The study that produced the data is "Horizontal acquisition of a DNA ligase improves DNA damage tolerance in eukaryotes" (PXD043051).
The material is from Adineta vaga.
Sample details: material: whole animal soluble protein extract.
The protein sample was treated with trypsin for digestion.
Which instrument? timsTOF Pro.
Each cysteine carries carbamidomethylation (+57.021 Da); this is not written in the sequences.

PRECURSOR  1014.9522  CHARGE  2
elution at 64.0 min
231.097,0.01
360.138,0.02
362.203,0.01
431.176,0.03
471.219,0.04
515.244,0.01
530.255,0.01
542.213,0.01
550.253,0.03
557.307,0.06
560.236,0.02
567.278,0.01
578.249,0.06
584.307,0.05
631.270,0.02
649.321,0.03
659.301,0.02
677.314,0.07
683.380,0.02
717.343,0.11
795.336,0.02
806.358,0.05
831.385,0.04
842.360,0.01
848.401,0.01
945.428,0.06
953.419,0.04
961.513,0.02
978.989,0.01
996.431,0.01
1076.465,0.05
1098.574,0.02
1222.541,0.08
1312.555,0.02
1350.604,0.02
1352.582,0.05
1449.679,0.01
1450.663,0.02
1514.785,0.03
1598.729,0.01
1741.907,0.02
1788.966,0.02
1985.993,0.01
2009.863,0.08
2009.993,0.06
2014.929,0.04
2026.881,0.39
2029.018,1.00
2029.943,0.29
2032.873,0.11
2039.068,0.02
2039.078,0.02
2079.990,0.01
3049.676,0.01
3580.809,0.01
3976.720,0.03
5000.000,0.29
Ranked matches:
#1 TEEAFVEFMNNPEEQSK [99%]
Mods: none | Theoretical neutral mass: 2027.8782 Da | Error: +5.7 ppm | Share of listed intensity explained: 20%
Peak annotations: 717.343 is y6; 677.314 is b6; 578.249 is b5; 945.428 is y8; 806.358 is b7; 1076.465 is y9; 1352.582 is y11; 831.385 is y7; 953.419 is b8; 431.176 is b4; 649.321 is a6; 550.253 is a5; 360.138 is b3; 659.301 is b6-H2O; 560.236 is b5-H2O; 1312.555 is b11; 362.203 is y3; 231.097 is b2; 1598.729 is y13